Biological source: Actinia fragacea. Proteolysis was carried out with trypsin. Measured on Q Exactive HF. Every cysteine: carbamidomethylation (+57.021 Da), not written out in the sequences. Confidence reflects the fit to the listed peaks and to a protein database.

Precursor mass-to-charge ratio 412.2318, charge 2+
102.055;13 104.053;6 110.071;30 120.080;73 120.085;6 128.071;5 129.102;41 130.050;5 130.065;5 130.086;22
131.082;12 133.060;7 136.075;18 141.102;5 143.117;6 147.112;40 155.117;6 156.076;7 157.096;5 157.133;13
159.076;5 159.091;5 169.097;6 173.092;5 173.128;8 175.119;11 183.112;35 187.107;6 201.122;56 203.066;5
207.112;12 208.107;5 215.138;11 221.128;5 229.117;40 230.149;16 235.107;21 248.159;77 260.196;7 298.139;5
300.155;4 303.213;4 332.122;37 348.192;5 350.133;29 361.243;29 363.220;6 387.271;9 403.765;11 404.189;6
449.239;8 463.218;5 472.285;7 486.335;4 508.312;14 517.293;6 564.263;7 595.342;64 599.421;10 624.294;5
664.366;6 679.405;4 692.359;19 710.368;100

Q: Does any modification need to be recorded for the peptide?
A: None.

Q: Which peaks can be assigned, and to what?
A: y1 147.112, y2 248.159, y3 361.243, y4 508.312, y5 595.342, y6 710.368, b2 229.117, b4 463.218, y1-H2O 129.102, y1-NH3 130.086, y2-H2O 230.149, y6-H2O 692.359, b3-H2O 298.139, a2 201.122, internal-DS 203.066, internal-SF-CO 207.112, internal-IT 215.138, internal-SF 235.107, internal-DSF-H2O 332.122, internal-SFI 348.192, internal-DSF 350.133, internal-SFIT 449.239, F immonium 120.080

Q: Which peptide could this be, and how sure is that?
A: LDSFITK
Match confidence: very high, 99%

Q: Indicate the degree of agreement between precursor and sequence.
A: Calc. m/z 412.2316, error +0.4 ppm.

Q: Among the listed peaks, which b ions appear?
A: b2 and b4.